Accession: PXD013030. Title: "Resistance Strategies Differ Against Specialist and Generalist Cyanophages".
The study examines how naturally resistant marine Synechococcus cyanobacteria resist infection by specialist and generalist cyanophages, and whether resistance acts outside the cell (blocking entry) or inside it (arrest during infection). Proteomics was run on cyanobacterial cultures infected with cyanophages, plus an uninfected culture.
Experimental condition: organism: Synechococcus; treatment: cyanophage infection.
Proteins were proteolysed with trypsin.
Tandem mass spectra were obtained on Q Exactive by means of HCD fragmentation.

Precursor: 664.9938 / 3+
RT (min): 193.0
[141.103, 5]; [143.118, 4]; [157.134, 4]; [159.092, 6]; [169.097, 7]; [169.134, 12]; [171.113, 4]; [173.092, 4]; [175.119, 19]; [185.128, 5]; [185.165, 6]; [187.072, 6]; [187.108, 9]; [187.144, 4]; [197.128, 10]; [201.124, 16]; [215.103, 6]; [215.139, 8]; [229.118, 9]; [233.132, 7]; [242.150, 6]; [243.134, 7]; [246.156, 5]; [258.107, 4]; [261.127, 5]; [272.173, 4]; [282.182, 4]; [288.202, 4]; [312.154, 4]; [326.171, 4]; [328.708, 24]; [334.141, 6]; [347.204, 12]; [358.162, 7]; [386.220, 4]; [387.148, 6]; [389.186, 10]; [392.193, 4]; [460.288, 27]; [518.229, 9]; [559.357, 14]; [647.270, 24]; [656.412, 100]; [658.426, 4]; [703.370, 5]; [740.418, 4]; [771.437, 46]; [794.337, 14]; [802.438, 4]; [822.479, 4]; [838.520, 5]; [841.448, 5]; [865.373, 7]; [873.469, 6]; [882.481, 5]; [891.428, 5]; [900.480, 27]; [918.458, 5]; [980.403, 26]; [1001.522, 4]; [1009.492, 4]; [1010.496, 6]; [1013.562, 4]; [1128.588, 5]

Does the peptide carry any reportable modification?
Yes: oxidation on M1.

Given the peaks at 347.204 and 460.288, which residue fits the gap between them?
The gap is 113.084, which matches leucine or isoleucine (L/I), residue mass 113.084.

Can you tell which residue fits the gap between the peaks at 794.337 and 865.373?
They sit 71.036 apart, and that matches alanine (A) (residue mass 71.037).

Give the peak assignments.
y1 175.119, y2 246.156, y3 347.204, y4 460.288, y5 559.357, y6 656.412, y6(2+) 328.708, y7 771.437, y7(2+) 386.220, y8 900.480, y9 1013.562, y10 1128.588, b2 261.127, b3 389.186, b4 518.229, b5 647.270, b6 794.337, b7 865.373, b8 980.403, b2-CH4SO 197.128, a2 233.132, internal TA 173.092, internal AD 187.072, internal LT-CO 187.144, internal DL-CO 201.124, internal LT 215.139, internal DL 229.118, internal IQ 242.150, internal LE 243.134, internal QE 258.107, internal DPV 312.154, internal FAD 334.141, internal DLE 358.162, internal QEE 387.148

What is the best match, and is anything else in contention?
- M(+15.99)IQEEFADLEDPVLTAR: high, 99%

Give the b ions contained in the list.
b2, b3, b4, b5, b6, b7 and b8.